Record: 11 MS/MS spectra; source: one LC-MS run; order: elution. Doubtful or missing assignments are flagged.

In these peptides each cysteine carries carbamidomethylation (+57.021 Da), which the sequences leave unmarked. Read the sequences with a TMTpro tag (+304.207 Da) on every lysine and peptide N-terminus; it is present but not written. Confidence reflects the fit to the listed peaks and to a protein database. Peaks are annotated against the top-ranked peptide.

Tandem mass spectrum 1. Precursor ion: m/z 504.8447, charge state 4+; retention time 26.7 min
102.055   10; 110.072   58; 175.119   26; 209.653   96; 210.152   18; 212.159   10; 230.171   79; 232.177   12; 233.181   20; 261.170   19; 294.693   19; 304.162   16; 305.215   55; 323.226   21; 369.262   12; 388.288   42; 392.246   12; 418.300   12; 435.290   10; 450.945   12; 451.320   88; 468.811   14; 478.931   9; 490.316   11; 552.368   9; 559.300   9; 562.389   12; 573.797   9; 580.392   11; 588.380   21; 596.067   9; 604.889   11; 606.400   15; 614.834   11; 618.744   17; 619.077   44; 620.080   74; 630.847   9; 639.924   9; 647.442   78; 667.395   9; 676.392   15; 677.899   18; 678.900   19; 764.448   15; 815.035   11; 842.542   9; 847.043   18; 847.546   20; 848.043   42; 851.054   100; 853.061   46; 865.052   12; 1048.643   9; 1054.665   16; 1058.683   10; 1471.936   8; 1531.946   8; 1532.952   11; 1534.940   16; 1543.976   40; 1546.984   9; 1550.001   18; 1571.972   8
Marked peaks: 451.32 [y1], 647.44 [y3], 639.92 [y6++], 369.26 [b1++], 468.81 [b3++], 305.22 [tag ion]
First choice: KAQKPVK via the M+1 peak (prob. 0.55); or something unlisted (prob. 0.45)

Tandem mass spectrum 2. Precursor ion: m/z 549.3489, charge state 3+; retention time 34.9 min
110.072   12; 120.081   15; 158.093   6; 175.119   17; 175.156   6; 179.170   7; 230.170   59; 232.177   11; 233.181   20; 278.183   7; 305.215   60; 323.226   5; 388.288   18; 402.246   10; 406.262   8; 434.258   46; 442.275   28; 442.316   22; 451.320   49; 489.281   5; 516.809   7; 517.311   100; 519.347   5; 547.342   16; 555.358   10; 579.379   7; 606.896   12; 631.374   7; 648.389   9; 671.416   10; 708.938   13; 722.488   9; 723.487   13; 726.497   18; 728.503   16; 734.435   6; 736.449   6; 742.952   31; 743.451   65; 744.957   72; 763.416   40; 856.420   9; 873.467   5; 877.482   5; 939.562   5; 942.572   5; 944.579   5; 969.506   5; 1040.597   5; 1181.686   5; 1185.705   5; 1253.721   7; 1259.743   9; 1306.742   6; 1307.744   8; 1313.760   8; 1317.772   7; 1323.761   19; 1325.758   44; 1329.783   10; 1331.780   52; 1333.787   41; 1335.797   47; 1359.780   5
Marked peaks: nothing assigned
First choice: unassigned

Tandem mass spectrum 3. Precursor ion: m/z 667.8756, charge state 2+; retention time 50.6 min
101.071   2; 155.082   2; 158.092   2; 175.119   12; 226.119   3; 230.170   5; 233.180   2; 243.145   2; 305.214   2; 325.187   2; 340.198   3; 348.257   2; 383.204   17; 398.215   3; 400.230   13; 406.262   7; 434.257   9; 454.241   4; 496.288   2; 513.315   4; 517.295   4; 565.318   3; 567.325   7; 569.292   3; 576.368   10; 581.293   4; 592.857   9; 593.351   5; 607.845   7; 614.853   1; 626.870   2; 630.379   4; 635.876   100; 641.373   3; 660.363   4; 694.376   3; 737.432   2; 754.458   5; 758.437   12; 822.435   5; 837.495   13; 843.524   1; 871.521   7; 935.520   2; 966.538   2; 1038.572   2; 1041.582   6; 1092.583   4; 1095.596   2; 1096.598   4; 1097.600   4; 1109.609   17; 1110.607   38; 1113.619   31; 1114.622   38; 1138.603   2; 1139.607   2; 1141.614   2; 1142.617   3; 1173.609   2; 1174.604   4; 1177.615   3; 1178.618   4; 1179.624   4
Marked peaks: 175.12 [y1], 400.23 [y4], 513.32 [y5], 641.37 [y6], 754.46 [y7], 434.26 [b1], 581.29 [b2], 694.38 [b3], 822.44 [b4], 935.52 [b5], 158.09 [y1-NH3], 383.20 [y4-NH3], 496.29 [y5-NH3], 737.43 [y7-NH3], 837.50 [y8-CH4SO], 517.30 [b2-CH4SO], 630.38 [b3-CH4SO], 758.44 [b4-CH4SO], 871.52 [b5-CH4SO], 1142.62 [b8-H2O], 406.26 [a1], 635.88 [precursor-CH4SO++], 101.07 [imm(Q)], 305.21 [tag ion]
First choice: EM[Oxidation]IQLPGAR (prob. 0.99)
Formula: C51[13C]7H100N14[15N]2O17S | Order not shown by the fragments: P6-A8

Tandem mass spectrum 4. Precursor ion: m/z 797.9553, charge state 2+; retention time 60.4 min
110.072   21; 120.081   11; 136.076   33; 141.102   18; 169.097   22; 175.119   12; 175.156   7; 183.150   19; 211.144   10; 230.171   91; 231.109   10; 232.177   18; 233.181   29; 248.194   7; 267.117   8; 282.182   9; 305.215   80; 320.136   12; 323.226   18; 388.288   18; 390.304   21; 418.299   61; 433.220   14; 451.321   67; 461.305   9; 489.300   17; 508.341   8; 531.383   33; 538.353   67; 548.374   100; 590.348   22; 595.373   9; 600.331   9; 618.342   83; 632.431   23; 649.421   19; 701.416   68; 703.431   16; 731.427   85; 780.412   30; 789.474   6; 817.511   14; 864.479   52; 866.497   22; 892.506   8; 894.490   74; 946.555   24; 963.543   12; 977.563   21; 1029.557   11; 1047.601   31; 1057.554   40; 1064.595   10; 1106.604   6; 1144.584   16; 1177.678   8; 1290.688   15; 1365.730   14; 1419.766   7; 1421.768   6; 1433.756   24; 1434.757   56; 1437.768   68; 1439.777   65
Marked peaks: 451.32 [y1], 538.35 [y2], 701.42 [y3], 864.48 [y4], 977.56 [y5], 1106.60 [y6], 489.30 [b2], 618.34 [b3], 731.43 [b4], 894.49 [b5], 1057.55 [b6], 1144.58 [b7], 600.33 [b3-H2O], 461.31 [a2], 590.35 [a3], 703.43 [a4], 866.50 [a5], 1029.56 [a6], 136.08 [imm(Y)], 305.22 [tag ion]
First choice: PSELYYSK (prob. 0.99)
Formula: C62[13C]14H117N11[15N]4O21 | Order not shown by the fragments: P1-S2

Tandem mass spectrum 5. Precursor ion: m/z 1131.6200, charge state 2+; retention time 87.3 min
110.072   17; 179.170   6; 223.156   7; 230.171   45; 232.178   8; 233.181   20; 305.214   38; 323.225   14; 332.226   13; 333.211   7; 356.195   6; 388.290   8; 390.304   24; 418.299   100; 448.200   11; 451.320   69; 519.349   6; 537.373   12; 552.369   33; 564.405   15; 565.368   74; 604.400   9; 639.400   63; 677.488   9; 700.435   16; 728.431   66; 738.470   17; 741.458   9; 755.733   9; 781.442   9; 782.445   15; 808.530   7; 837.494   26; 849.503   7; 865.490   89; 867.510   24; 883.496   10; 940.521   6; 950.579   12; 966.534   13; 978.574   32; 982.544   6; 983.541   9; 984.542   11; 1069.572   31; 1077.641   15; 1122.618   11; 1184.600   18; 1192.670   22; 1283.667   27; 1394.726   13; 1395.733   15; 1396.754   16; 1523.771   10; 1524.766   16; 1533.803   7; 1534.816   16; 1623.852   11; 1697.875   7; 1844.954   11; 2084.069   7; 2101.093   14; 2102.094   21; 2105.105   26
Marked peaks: 451.32 [y1], 552.37 [y2], 639.40 [y3], 738.47 [y4], 867.51 [y5], 982.54 [y6], 1069.57 [y7], 1184.60 [y8], 1283.67 [y9], 1396.75 [y10], 1533.80 [y11], 418.30 [b1], 565.37 [b2], 728.43 [b3], 865.49 [b4], 978.57 [b5], 1077.64 [b6], 1192.67 [b7], 1394.73 [b9], 1523.77 [b10], 849.50 [y5-H2O], 390.30 [a1], 537.37 [a2], 700.44 [a3], 837.49 [a4], 950.58 [a5], 448.20 [int FYH], 110.07 [imm(H)], 305.21 [tag ion], 983.54 [y6 M+1], 984.54 [y6 M+2], 1395.73 [b9 M+1], 1524.77 [b10 M+1], 1534.82 [y11 M+1]
First choice: LFYHIVDSDEVSTK via the M+1 peak (prob. 0.99)
Formula: C91[13C]14H163N19[15N]4O31 | Order not shown by the fragments: none

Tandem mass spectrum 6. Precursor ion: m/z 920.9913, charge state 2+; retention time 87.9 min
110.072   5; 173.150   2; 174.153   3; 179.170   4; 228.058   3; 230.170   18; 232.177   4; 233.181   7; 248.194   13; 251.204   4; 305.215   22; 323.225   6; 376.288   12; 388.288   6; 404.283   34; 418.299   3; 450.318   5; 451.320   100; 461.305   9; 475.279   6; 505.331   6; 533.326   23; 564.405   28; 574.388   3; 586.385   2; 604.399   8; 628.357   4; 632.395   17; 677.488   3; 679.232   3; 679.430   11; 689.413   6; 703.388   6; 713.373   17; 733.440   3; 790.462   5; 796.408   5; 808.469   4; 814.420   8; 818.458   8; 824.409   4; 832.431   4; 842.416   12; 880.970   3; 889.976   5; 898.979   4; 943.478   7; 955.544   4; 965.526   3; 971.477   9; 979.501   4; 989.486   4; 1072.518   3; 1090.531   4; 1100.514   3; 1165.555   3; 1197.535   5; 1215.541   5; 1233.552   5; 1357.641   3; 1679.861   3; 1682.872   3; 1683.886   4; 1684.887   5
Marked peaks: 451.32 [y1], 564.41 [y2], 679.43 [y3], 832.43 [y4], 979.50 [y5], 404.28 [b1], 533.33 [b2], 632.40 [b3], 733.44 [b4], 814.42 [y4-H2O], 1090.53 [y6-H2O], 376.29 [a1], 505.33 [a2], 604.40 [a3], 305.22 [tag ion]
First choice: VEVTEFEDIK plus an aluminium ion in place of three protons (+23.958 Da), site not determined (prob. 0.90)

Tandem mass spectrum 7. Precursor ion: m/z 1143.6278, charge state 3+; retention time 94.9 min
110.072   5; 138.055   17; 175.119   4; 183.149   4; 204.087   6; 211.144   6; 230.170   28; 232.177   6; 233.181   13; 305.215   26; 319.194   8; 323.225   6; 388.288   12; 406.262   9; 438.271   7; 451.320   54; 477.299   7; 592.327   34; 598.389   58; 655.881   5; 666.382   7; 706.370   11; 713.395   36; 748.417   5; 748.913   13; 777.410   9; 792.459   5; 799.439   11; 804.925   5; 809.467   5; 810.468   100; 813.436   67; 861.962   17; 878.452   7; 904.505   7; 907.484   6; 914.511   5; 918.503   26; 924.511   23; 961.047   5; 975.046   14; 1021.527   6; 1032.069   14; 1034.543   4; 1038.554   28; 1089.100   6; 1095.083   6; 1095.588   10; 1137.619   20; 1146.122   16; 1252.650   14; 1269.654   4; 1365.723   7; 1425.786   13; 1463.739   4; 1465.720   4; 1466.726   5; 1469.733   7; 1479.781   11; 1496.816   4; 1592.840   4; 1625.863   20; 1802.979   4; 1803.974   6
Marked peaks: 451.32 [y1], 598.39 [y2], 810.47 [y4], 924.51 [y5], 1038.55 [y6], 1137.62 [y7], 1252.65 [y8], 1365.72 [y9], 1479.78 [y10], 406.26 [b1], 477.30 [b2], 592.33 [b3], 706.37 [b4], 777.41 [b5], 878.45 [b6], 655.88 [b7++], 1425.79 [b8], 713.40 [b8++], 1496.82 [b9], 748.91 [b9++], 1625.86 [b10], 813.44 [b10++], 861.96 [b11++], 918.50 [b12++], 975.05 [b13++], 1032.07 [b14++], 1146.12 [b16++], 792.46 [y4-H2O], 907.48 [y5-NH3], 1021.53 [y6-NH3], 804.93 [b10-NH3++], 183.15 [int PL-CO], 211.14 [int PL], 438.27 [int PLIN], 666.38 [int PLINLD], 748.42 [int KN[Deamidated]AE], 305.22 [tag ion]
First choice: TADNATKN[Deamidated]AEPLINLDVNNPDFK via the M+1 peak (prob. 0.90)
Formula: C132[13C]21H246N32[15N]6O49 | Order not shown by the fragments: P20-D21

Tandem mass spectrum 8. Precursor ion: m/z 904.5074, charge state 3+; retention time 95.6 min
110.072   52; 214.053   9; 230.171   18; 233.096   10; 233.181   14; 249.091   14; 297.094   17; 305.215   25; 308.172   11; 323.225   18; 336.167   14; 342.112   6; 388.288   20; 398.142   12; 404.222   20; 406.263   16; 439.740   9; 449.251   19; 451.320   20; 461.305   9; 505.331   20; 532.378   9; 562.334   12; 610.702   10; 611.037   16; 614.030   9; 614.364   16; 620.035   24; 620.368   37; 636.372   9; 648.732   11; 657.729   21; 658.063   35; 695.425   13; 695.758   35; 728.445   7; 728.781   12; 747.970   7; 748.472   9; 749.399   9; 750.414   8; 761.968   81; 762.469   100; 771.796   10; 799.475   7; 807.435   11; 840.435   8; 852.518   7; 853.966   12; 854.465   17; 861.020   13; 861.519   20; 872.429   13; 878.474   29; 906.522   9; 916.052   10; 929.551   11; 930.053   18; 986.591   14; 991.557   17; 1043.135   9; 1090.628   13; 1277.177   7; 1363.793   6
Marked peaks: 297.09 [y2], 398.14 [y3], 406.26 [b1], 505.33 [b2], 636.37 [b3], 750.41 [b4], 807.44 [b5], 878.47 [b6], 991.56 [b7], 1090.63 [b8], 761.97 [b9++], 861.02 [b11++], 929.55 [b12++], 233.10 [y2-CH4SO], 336.17 [int PTH], 449.25 [int PTHI], 562.33 [int PTHII], 110.07 [imm(H)], 305.22 [tag ion], 762.47 [b9++ M+1], 861.52 [b11++ M+1], 930.05 [b12++ M+1]
First choice: TVMNGALVKPTHIIVETM[Oxidation]M via the M+2 peak (prob. 0.60); or TVMNGALVKPTHIIVETMM[Oxidation] via the M+2 peak (prob. 0.35)
The doubt is over which residue is modified.

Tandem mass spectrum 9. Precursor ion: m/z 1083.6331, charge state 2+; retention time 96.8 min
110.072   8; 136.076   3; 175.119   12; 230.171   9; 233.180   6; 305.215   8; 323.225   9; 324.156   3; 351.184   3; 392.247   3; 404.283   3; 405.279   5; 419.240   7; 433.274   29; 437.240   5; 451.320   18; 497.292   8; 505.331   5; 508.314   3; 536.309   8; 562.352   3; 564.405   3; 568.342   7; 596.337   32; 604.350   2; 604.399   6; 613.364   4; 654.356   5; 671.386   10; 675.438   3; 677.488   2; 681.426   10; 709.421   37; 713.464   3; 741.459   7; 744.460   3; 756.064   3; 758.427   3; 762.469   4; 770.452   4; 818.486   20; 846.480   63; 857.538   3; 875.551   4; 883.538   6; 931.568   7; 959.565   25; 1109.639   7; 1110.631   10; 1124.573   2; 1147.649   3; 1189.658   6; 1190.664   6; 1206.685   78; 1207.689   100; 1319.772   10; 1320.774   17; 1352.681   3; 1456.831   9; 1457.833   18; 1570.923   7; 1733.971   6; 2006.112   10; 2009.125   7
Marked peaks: 175.12 [y1], 671.39 [y6], 770.45 [y7], 883.54 [y8], 1109.64 [y10], 1206.69 [y11], 1319.77 [y12], 1456.83 [y13], 433.27 [b1], 596.34 [b2], 709.42 [b3], 846.48 [b4], 959.57 [b5], 654.36 [y6-NH3], 1189.66 [y11-NH3], 405.28 [a1], 568.34 [a2], 681.43 [a3], 818.49 [a4], 931.57 [a5], 324.16 [int PPE], 437.24 [int LPPE], 536.31 [int PPEIV], 110.07 [imm(H)], 136.08 [imm(Y)], 305.22 [tag ion], 1190.66 [y11-NH3 M+1], 1207.69 [y11 M+1], 1320.77 [y12 M+1], 1457.83 [y13 M+1]
First choice: QYLHLPPEIVPASLQR via the M+1 peak (prob. 0.90)
Formula: C94[13C]7H162N24[15N]2O26 | Order not shown by the fragments: P7-E8, P11-Q15

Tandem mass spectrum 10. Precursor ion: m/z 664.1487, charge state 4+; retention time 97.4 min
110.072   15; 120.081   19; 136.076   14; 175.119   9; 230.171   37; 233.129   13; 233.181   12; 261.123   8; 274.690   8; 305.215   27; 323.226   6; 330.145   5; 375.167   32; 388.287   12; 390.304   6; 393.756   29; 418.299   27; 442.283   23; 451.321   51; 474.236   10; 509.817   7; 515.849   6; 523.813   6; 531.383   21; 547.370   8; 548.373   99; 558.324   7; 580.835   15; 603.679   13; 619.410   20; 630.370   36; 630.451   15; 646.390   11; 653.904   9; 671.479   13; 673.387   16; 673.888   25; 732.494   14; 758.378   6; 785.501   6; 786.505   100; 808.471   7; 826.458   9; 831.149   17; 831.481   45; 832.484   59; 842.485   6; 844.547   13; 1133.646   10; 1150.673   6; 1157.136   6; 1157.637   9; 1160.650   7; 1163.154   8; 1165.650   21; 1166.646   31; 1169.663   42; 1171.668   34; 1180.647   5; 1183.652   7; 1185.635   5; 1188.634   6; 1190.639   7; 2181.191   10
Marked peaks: 451.32 [y1], 515.85 [y3++], 653.90 [y5++], 826.46 [y8++], 418.30 [b1], 531.38 [b2], 630.45 [b3], 844.55 [b5], 673.39 [b9++], 390.30 [a1], 120.08 [imm(F)], 305.22 [tag ion], 673.89 [b9++ M+1]
First choice: LLVVDRETDEFFKK via the M+2 peak (prob. 0.99)
Formula: C104[13C]21H202N22[15N]6O33 | Order not shown by the fragments: V4-D5, E7-D9, E10-F11, F12-K13

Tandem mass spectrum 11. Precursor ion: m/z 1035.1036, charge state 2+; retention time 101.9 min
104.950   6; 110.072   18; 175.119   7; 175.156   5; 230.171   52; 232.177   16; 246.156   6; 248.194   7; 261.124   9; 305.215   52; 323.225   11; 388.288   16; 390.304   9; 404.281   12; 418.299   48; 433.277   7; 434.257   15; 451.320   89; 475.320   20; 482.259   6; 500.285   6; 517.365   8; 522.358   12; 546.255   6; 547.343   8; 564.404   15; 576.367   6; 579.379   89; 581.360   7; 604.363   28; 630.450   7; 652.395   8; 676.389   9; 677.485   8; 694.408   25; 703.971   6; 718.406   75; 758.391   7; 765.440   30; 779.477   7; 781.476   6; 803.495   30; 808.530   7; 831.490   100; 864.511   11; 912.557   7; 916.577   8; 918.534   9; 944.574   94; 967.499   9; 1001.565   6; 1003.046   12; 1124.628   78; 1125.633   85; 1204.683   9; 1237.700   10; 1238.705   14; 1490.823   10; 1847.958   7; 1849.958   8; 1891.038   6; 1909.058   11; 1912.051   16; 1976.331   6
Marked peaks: 451.32 [y1], 522.36 [y2], 579.38 [y3], 694.41 [y4], 765.44 [y5], 864.51 [y6], 1124.63 [y8], 418.30 [b1], 475.32 [b2], 604.36 [b3], 718.41 [b4], 831.49 [b5], 944.57 [b6], 1204.68 [b8], 676.39 [y4-H2O], 390.30 [a1], 576.37 [a3], 803.50 [a5], 916.58 [a6], 261.12 [int PY], 546.26 [int PYVAD], 305.22 [tag ion], 1125.63 [y8 M+1]
First choice: LGENIIPYVADGAK via the M+1 peak (prob. 0.99)
Formula: C82[13C]14H156N18[15N]4O27 | Order not shown by the fragments: P7-Y8

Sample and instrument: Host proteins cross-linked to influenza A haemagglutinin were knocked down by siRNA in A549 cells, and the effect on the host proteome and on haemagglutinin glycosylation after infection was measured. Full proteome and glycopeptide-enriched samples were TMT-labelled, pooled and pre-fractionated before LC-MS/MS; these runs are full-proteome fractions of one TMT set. Conditions of this sample: organism: Homo sapiens; influenza A virus; strain: A549; material: cells; fraction: F13. The digesting enzyme was trypsin. Acquired with HCD fragmentation.